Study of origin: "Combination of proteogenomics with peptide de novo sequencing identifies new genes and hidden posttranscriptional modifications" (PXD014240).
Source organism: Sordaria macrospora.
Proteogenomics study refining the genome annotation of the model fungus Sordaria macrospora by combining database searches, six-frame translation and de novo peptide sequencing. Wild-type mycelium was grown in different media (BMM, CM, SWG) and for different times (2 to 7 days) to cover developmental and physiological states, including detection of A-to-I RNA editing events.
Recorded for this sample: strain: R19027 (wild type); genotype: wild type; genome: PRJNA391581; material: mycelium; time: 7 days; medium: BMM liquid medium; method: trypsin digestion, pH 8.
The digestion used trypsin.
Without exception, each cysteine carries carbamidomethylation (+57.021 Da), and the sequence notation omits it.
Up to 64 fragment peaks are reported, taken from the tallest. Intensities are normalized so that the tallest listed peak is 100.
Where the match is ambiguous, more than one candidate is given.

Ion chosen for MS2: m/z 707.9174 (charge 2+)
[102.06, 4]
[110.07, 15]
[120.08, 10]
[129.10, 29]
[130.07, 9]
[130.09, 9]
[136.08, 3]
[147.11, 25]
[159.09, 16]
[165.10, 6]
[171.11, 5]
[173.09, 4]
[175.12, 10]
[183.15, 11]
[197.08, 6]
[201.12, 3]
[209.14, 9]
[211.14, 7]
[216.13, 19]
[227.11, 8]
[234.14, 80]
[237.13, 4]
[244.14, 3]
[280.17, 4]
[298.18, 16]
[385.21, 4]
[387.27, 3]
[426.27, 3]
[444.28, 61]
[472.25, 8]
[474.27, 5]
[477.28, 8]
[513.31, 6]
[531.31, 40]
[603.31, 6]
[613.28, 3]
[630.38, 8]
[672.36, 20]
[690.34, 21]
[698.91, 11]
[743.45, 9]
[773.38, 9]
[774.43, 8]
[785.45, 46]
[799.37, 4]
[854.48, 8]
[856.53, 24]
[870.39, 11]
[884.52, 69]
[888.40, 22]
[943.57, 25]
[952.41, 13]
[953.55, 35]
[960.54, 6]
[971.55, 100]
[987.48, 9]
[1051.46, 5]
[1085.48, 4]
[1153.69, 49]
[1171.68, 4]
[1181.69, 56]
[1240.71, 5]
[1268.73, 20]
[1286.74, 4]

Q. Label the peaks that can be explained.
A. Imm-E at 102.06, y1-H2O+ at 129.10, y1-NH3+ at 130.09, y1+ at 147.11, int(PI-CO) at 183.15, int(SL) at 201.12, int(PI) at 211.14, y2-H2O+ at 216.13, b2-NH3+ at 227.11, y2+ at 234.14, b2+ at 244.14, int(SPI-H2O) at 280.17, int(SPI) at 298.18, int(SPIS) at 385.21, y4-H2O+ at 426.27, y4+ at 444.28, b4+ at 472.25, b9-H2O++ at 477.28, y5-H2O+ at 513.31, y5+ at 531.31, y6+ at 630.38, b6+ at 672.36, prec-H2O++ at 698.91, y7+ at 743.45, b7+ at 785.45, a8+ at 856.53, b8+ at 884.52, y9+ at 943.57, b9-H2O+ at 953.55, b9+ at 971.55, y11-H2O+ at 1153.69, y11+ at 1171.68, b11+ at 1181.69, b12+ at 1268.73

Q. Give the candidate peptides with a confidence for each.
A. SRVESLLVSPISK - 0.99
Likely co-fragmented peptide: EAPKEEEWAVDM(+15.99)SEEAVR/3 at m/z 707.65, with y1+ at 175.12, y4+ at 474.27, y5+ at 603.31, y6+ at 690.34, y8+ at 952.41